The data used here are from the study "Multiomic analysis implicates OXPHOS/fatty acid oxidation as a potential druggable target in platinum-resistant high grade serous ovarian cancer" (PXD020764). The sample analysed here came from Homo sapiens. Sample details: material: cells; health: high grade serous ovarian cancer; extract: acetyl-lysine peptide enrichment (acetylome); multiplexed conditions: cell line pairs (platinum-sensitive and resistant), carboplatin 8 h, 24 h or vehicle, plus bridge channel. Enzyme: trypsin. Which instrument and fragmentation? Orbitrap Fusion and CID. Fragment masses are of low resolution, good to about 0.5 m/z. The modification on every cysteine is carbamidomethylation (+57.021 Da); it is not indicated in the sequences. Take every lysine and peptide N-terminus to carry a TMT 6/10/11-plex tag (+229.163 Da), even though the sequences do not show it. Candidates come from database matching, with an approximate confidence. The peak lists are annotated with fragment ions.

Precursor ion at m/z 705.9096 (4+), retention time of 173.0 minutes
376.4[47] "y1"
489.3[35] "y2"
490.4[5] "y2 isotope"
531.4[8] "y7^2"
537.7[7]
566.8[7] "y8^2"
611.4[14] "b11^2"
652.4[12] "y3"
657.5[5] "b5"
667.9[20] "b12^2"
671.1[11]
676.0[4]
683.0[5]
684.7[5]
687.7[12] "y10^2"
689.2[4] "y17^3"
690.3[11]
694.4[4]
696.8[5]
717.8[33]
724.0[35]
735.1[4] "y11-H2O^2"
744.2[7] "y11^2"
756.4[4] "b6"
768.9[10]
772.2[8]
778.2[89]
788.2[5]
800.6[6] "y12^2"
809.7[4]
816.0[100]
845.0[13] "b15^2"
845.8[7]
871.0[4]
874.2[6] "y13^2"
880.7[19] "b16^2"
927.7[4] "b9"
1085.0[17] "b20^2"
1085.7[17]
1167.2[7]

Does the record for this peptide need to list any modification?
No, none to report.

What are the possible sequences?
1. LAATAVGGGFFLLQLANHTGYIK - 0.99

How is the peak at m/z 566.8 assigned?
mz=566.8; ion=y8^2; description=the last 8 residues (ANHTGYIK), charge 2+

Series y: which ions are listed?
y1, y2, y3, y7, y8, y10, y11, y12, y13 and y17.